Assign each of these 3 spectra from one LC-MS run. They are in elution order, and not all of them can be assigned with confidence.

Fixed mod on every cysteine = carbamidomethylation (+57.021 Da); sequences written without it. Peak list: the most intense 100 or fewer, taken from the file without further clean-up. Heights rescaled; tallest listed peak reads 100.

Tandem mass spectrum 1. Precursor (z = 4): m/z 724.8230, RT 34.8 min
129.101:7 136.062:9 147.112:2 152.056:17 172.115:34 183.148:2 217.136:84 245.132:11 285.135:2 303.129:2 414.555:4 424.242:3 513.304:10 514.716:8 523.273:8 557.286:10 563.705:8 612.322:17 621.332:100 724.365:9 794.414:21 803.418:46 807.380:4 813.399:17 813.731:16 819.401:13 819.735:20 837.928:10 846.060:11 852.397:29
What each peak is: 129.101 y1-H2O, 147.112 y1, 217.136 a2, 245.132 b2, 303.129 internal TNS, 414.555 y11+++, 523.273 y5, 612.322 y11-H2O++, 621.332 y11++, 803.418 y15-H3PO4++, 852.397 y15++
Peptide call: MITNSLNHDS(+79.97)PPST(+79.97)PPRRPDTSTSK (confidence 0.30); MITNSLNHDS(+79.97)PPS(+79.97)TPPRRPDTSTSK (confidence 0.10); MITNS(+79.97)LNHDSPPST(+79.97)PPRRPDTSTSK (confidence 0.05); MIT(+79.97)NSLNHDSPPST(+79.97)PPRRPDTSTSK (confidence 0.05)
The peaks do not settle the modification site.

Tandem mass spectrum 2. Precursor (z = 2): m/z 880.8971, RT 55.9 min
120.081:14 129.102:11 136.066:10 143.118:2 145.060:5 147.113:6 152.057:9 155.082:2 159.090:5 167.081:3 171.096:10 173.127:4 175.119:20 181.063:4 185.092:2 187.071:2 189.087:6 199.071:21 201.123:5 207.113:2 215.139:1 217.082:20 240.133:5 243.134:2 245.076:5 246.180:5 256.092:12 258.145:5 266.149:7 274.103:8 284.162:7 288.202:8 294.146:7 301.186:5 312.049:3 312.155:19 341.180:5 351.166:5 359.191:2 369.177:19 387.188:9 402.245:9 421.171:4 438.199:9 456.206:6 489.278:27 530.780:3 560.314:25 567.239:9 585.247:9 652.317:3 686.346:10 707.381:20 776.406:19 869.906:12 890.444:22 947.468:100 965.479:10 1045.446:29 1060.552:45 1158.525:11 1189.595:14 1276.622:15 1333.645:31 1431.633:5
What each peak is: 120.081 immonium F, 145.060 internal GS, 173.127 internal SI-CO, 175.119 y1, 189.087 a2, 199.071 b2-H2O, 201.123 internal SI, 215.139 internal EL-CO, 217.082 b2, 240.133 internal SIG-H2O, 243.134 internal EL, 256.092 internal GSE-H2O, 258.145 internal SIG, 274.103 internal GSE, 288.202 y2, 312.155 b3-H2O, 359.191 a4, 369.177 b4-H2O, 387.188 b4, 402.245 y3, 456.206 b5-H2O, 489.278 y4, 530.780 y10-H3PO4++, 560.314 y5, 585.247 b6-H2O, 707.381 y6, 776.406 y7-H3PO4, 890.444 y8-H3PO4, 947.468 y9-H3PO4, 1045.446 y9, 1060.552 y10-H3PO4, 1158.525 y10, 1189.595 y11-H3PO4, 1276.622 y12-H3PO4, 1333.645 y13-H3PO4, 1431.633 y13
Peptide call: ESIGSELGNS(+79.97)FASNIR (confidence 0.99)
Bonds covered: 11 of 15; From protein: Zinc finger MYM-type protein 4 (ZMYM4, Q5VZL5); Protein positions: 233-248; Species: Homo sapiens

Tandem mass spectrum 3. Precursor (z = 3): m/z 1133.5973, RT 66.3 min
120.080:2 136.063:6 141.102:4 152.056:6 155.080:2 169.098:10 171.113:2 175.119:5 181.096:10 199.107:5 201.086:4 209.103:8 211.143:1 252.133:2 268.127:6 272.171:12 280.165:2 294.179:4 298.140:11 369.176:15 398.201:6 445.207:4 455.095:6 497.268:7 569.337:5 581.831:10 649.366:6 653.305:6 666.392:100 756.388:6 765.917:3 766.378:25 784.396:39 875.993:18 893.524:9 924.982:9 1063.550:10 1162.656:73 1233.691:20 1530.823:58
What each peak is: 141.102 internal AP-CO, 169.098 internal AP, 171.113 internal PT-CO, 175.119 y1, 181.096 internal PT-H2O, 199.107 internal PT, 201.086 internal AE, 209.103 b2, 211.143 internal IP, 272.171 y2, 294.179 internal VPP, 298.140 internal PAE, 369.176 internal PAEA, 398.201 internal PTAQ, 497.268 internal PTAQV, 569.337 y5, 581.831 y11++, 649.366 y6-NH3, 653.305 b6-H2O, 666.392 y6, 765.917 y15++, 784.396 b7, 893.524 y8, 1063.550 b10-H3PO4, 1162.656 y11, 1233.691 y12, 1530.823 y15
Peptide call: HAPTYTIPLS(+79.97)PVLSPTLPAEAPTAQVPPSLPR (confidence 0.55); HAPTYTIPLSPVLS(+79.97)PTLPAEAPTAQVPPSLPR (confidence 0.35)
The peaks do not settle the modification site.
From protein: mRNA-decapping enzyme 1A (DCP1A, Q9NPI6); Protein positions: 306-337; Species: Homo sapiens

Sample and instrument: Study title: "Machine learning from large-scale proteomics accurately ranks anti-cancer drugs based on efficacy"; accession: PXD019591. Material from Homo sapiens was analysed. The enzyme used for digestion was trypsin. Spectra from Q Exactive Plus.